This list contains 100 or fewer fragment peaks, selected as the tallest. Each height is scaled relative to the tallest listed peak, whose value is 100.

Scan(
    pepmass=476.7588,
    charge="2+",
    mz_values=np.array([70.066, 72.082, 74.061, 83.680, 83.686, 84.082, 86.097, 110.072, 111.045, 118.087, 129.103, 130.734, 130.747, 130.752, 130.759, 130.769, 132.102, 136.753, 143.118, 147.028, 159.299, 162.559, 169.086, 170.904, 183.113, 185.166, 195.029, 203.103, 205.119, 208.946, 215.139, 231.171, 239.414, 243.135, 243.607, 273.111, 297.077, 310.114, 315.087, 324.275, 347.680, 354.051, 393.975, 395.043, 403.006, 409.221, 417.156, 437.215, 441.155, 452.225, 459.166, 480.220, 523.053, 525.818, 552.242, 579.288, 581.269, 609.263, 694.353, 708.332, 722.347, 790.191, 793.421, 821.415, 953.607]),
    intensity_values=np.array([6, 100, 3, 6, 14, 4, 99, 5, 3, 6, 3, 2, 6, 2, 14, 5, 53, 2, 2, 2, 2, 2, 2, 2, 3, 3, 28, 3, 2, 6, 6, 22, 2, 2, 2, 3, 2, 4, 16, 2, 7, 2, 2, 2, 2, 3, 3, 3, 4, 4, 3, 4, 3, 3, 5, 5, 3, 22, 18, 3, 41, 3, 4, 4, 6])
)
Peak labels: V immonium = 72.082 | L/I immonium = 86.097 | y1 = 132.102 | b7 = 722.347 | y2 = 231.171 | b6 = 609.263 | a7 = 694.353 | a2 = 215.139 | b5 = 552.242 | H immonium = 110.072 | internal GHD = 310.114 | b8 = 821.415 | a8 = 793.421 | a6 = 581.269 | a4 = 409.221 | b4 = 437.215 | b2 = 243.135
Best match: LEGHDGIVL
Posterior probability: 99%
Chemical formula: C42H69N11O14
Monoisotopic mass: 951.5025 Da
Explained intensity: 64%
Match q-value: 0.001
From protein: E3 ubiquitin-protein ligase TRAF7 (TRAF7, Q6Q0C0)
Location: 435-443
Taxon: Homo sapiens
Order not fixed by the main ion series: L1-E2, G3-H4

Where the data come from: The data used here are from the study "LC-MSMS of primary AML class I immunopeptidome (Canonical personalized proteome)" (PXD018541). Origin (species): Homo sapiens. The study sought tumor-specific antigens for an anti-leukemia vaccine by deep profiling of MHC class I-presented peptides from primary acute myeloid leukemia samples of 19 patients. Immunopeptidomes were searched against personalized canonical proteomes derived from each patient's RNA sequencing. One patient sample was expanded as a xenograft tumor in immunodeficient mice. Experimental condition: material: leukemic blasts; clinical group: acute myeloid leukemia; extract: MHC class I peptides. No protease was used to prepare these peptides. Instrument = Q Exactive HF.